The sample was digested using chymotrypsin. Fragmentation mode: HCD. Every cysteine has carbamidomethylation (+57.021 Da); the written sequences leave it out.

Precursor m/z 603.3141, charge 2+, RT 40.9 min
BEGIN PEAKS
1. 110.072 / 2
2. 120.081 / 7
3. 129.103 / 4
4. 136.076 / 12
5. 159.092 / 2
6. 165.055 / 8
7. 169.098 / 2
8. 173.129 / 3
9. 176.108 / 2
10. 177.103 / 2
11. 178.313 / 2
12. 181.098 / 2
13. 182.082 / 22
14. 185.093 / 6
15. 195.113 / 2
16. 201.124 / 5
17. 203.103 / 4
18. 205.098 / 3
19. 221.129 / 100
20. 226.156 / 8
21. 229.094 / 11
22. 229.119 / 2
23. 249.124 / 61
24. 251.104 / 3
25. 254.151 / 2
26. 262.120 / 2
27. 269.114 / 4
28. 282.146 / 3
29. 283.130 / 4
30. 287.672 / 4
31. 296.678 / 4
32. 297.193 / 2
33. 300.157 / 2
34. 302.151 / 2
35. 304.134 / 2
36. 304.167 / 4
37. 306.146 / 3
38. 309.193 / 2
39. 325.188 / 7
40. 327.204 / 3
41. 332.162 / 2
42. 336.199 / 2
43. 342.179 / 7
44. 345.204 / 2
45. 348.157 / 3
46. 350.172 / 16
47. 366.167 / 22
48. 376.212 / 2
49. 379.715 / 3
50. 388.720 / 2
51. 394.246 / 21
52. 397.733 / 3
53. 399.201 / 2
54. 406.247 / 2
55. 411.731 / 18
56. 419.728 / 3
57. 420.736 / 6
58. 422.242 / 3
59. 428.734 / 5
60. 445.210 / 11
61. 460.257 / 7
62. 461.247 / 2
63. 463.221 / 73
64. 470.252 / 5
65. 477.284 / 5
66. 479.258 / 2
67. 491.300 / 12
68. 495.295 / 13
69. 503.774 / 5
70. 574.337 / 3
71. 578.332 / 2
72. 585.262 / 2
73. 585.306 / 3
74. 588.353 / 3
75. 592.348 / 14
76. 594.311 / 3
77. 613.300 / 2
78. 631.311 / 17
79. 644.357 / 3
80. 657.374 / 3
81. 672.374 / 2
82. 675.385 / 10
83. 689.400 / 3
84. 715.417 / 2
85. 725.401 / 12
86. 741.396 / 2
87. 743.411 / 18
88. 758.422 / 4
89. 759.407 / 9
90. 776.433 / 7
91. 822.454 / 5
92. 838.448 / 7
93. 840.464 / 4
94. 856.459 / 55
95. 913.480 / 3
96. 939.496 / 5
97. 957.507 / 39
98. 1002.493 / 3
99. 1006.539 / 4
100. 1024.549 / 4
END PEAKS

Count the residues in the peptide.
Residues: 11.

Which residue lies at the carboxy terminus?
Tyrosine, symbol Y.

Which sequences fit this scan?
1. TFTPKPAPPSY, probability 0.99

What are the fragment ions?
182.082  y1
269.114  y2
366.167  y3
463.221  y4
631.311  y6
759.407  y7
856.459  y8
428.734  y8++
957.507  y9
479.258  y9++
249.124  b2
350.172  b3
672.374  b6
743.411  b7
840.464  b8
420.736  b8++
1024.549  b10
251.104  y2-H2O
348.157  y3-H2O
445.210  y4-H2O
613.300  y6-H2O
741.396  y7-H2O
838.448  y8-H2O
419.728  y8-H2O++
939.496  y9-H2O
470.252  y9-H2O++
332.162  b3-H2O
725.401  b7-H2O
822.454  b8-H2O
411.731  b8-H2O++
460.257  b9-H2O++
1006.539  b10-H2O
503.774  b10-H2O++
221.129  a2
715.417  a7
594.311  parent-H2O++
169.098  internal PA
185.093  internal PS
195.113  internal PP
226.156  internal PK
282.146  internal PPS
297.193  internal KPA
309.193  internal TPK-H2O
327.204  internal TPK
394.246  internal PKPA
491.300  internal PKPAP
588.353  internal PKPAPP
120.081  immonium F
136.076  immonium Y

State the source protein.
Sushi domain-containing protein 2 (SUSD2, Q9UGT4), residues 231 to 241.

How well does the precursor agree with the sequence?
Expected m/z 603.3137; deviation +0.7 ppm.